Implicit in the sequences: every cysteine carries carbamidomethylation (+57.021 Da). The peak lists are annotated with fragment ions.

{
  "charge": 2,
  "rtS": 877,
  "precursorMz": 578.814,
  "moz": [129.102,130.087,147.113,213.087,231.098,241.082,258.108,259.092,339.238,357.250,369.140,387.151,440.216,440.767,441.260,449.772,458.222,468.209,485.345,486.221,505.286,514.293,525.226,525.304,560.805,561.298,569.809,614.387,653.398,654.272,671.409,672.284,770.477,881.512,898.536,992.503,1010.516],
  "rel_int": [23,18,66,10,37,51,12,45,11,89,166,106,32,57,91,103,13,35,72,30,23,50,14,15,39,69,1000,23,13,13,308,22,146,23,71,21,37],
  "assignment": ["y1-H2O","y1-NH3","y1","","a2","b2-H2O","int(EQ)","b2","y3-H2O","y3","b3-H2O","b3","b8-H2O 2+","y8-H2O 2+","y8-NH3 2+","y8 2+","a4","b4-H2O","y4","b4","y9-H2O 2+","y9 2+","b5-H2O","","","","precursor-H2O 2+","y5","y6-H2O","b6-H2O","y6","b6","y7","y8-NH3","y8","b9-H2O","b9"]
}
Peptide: EEQVGEKPIK, probability 99%
Modified residues: none; Molecular formula: C50H85N13O18; Calculated monoisotopic mass: 1155.6136 Da; Bond coverage: 8 of 9; Measured neutral mass: 1155.613 Da

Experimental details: Experimental condition: run type: standard. The method of fragmentation was HCD. The peptides are synthetic standards.